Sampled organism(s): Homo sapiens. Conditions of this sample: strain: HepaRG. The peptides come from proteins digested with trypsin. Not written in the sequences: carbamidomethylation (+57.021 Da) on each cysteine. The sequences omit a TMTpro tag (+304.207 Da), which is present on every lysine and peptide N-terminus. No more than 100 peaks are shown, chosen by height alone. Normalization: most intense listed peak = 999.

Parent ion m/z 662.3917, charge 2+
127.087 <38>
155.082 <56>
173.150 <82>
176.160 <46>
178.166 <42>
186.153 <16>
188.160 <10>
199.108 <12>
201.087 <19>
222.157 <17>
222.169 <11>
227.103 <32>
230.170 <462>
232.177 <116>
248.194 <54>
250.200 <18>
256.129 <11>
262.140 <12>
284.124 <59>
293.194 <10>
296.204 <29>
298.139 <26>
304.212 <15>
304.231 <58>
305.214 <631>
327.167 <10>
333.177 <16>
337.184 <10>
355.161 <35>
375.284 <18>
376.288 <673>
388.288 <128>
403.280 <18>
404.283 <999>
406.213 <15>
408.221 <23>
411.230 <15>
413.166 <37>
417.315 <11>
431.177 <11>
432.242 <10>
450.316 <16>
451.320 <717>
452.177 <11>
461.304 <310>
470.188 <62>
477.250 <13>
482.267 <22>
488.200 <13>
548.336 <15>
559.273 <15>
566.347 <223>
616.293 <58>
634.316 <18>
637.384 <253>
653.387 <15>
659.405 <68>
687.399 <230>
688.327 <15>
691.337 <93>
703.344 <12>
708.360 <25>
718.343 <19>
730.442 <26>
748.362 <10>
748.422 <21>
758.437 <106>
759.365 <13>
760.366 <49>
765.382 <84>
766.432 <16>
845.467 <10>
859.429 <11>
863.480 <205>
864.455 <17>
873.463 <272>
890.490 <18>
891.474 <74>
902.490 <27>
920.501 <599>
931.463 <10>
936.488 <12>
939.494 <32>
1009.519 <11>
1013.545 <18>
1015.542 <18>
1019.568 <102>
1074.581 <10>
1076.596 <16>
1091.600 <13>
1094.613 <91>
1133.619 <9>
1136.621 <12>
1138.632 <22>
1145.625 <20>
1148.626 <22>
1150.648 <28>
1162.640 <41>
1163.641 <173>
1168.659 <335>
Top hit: VGPEADK
Match probability: 99%
Mods: only the fixed ones | Theoretical neutral mass: 1322.7691 Da | Error: -0.2 ppm | Matched intensity: 66% | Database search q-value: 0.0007 | From protein: Fibrinogen gamma chain (FGG, P02679) | Location: 293-299 | Organism: Homo sapiens | Measured neutral mass: 1322.769 Da | Residues the ladder does not order: none
Peak labels: int. GP-CO = 127.087; int. GP = 155.082; int. PE-CO = 199.108; int. EA = 201.087; int. PE = 227.103; int. GPE = 284.124; int. PEA = 298.139; tag ion = 305.214; int. GPEA = 355.161; a(1) = 376.288; b(1) = 404.283; int. PEAD = 413.166; y(5)++ = 432.242; y(1) = 451.320; b(2) = 461.304; y(2)-H2O = 548.336; y(2) = 566.347; y(3) = 637.384; precursor-H2O++ = 653.387; a(4) = 659.405; b(4) = 687.399; a(5) = 730.442; y(4)-H2O = 748.422; b(5) = 758.437; y(4) = 766.432; y(5)-H2O = 845.467; y(5) = 863.480; b(6) = 873.463; y(6)-H2O = 902.490; y(6) = 920.501